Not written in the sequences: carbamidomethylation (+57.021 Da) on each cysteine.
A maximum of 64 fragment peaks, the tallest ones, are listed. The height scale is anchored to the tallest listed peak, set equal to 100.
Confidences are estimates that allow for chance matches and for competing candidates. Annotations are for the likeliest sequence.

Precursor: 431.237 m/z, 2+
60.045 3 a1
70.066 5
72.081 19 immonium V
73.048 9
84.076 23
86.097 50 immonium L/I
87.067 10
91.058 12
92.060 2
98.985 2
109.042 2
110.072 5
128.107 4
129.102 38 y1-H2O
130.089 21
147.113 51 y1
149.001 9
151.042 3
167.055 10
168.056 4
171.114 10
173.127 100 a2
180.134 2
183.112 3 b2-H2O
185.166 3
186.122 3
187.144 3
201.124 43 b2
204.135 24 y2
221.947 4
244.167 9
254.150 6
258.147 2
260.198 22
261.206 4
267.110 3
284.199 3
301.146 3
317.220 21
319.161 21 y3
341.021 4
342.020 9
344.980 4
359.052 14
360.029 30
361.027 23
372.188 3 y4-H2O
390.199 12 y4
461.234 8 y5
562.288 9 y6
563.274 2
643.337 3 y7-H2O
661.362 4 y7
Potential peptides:
1. SLVTAAN[+0.9840]GK 99%
Mods: deamidation on N7
Formula: C36H64N10O14
Calculated monoisotopic mass: 860.4603 Da
Intensity explained: 56%
Cleavages seen: 7 of 8
Protein match: Maltooligosaccharide ABC transporter solute-binding lipoprotein (malX, P59213)
Neutral mass: 860.459 Da
Residues the ladder does not order: S1-L2

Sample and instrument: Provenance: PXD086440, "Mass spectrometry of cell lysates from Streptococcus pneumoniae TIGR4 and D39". Species in the dataset: Streptococcus pneumoniae TIGR4 and Streptococcus pneumoniae D39. Conditions of this sample: strain: TIGR4; genotype: wild type; material: cell lysate; extract: size-exclusion fractions 4-5, >10 kDa, SDS-PAGE band. Proteolytic enzyme: trypsin. Recorded on Q Exactive HF.